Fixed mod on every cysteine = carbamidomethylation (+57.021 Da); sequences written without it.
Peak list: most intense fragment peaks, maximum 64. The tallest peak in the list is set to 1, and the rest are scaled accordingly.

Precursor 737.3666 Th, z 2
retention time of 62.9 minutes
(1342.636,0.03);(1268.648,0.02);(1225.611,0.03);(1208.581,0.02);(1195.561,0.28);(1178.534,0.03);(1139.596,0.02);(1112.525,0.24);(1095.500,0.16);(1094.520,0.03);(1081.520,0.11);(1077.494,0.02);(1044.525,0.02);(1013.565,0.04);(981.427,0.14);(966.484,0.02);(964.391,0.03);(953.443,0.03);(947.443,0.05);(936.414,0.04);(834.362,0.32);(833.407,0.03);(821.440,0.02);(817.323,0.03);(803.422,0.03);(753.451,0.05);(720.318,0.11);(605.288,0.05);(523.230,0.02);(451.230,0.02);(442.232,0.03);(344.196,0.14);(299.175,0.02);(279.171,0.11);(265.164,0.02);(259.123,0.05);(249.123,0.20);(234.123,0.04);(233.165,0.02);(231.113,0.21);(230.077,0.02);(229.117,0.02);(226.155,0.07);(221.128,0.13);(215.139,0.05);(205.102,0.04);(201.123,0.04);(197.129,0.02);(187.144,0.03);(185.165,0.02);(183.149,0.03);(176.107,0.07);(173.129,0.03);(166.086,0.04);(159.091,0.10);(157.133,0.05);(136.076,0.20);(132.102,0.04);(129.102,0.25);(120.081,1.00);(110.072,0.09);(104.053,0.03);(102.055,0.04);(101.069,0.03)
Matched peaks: 132.102 is y1, 279.171 is y2, 1112.525 is y9, 1225.611 is y10, 249.123 is b2, 803.422 is b7, 966.484 is b8, 1081.520 is b9, 1195.561 is b10, 1342.636 is b11, 1094.520 is y9-H2O, 1095.500 is y9-NH3, 1208.581 is y10-NH3, 231.113 is b2-H2O, 344.196 is b3-H2O, 1178.534 is b10-NH3, 221.128 is a2, 187.144 is TI-CO internal, 197.129 is TI-H2O internal, 215.139 is TI internal, 226.155 is PK internal, 230.077 is DN internal, 442.232 is PKTD internal, 720.318 is PKTDYD internal, 120.081 is immonium F, 136.076 is immonium Y
Rank 1: FTIPKTDYDNFL
ID confidence: 0.99
Modifications: none
Chemical formula: C70H100N14O21
Calculated mass: 1472.7187 Da
Precursor mass error: -0.1 ppm
Share of listed intensity explained: 63%
Order not shown by the fragments: F1-T2, P4-D7

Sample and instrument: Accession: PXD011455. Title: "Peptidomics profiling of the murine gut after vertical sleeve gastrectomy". organism=Mus musculus. Keep in mind that nobody digested this sample with a protease before measuring it. Spectrometer: Q Exactive.